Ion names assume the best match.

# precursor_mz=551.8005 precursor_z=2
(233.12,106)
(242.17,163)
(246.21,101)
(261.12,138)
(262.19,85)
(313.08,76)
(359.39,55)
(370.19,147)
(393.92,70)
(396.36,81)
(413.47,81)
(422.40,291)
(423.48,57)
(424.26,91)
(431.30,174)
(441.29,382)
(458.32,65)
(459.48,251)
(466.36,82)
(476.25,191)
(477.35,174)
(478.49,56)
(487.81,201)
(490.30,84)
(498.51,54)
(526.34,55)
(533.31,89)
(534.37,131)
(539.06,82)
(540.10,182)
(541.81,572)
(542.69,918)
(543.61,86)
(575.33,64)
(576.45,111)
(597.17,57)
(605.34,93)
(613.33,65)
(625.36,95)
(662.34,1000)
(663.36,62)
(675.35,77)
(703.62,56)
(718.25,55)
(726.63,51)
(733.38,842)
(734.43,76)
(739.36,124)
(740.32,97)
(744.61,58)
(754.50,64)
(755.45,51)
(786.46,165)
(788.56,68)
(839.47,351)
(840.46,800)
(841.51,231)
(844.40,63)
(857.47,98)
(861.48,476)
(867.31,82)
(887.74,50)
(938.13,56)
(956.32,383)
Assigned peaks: 246.21: y_2 +VK, 359.39: y_3 +I, 490.30: y_4 +M, 605.34: y_5 +D, 662.34: y_6 +G, 733.38: y_7 +A, 861.48: y_8 +Q, 431.30: y_8(2+), 487.81: y_9(2+) +I, 242.17: b_3 +AGI, 370.19: b_4 +Q, 441.29: b_5 +A, 613.33: b_7 +GD, 857.47: b_9 +MI, 844.40: y_8-NH3, 424.26: b_5-NH3, 839.47: b_9-H2O, 542.69: parent-H2O(2+), 663.36: y_6 13C, 734.43: y_7 13C
Best candidate: AGIQAGDMIVK - secure, 99%
Monoisotopic mass: 1101.5852 Da; Precursor mass error: +1.1 ppm; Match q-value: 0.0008; Measured neutral mass: 1101.586 Da

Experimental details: Species listed for the study: Bathymodiolus thermophilus and Bathymodiolus azoricus. Sample conditions: material: gill tissue. Digestion of the proteins employed trypsin. Fragment masses are of low resolution, good to about 0.5 m/z.